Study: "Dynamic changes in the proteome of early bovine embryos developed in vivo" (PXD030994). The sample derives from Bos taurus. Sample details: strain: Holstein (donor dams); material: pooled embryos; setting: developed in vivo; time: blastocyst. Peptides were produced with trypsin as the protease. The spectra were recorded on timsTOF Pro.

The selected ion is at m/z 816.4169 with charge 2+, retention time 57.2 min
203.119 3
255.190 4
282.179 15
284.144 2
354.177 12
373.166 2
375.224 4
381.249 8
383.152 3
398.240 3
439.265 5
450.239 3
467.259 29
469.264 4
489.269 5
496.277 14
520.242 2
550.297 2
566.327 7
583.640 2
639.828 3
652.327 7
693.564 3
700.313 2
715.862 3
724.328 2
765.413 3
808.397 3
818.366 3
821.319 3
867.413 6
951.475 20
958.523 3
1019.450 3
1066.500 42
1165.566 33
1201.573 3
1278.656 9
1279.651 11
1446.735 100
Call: GQPAIVDGELYNEVK
ID confidence: 99%
PTMs: none
Error: -0.6 ppm
Cleavages seen: 9 of 14
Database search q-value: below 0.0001
Source protein: Nuclear migration protein nudC (NUDC, Q17QG2)
Location: 214-228
Measured neutral mass: 1630.819 Da
Order taken from the database: G1-Q2, P3-A4, G8-E9, E13-K15
Assignments:
internal PAI	282.179
b4	354.177
y3	375.224
internal PAIV	381.249
a5	439.265
b5-NH3	450.239
b5	467.259
y4	489.269
internal PAIVD	496.277
internal ELYN	520.242
b6	566.327
y11^2	639.828
y5	652.327
y6	765.413
b9	867.413
y8	951.475
y9	1066.500
y10	1165.566
y11	1278.656
y11 M+1	1279.651
y13	1446.735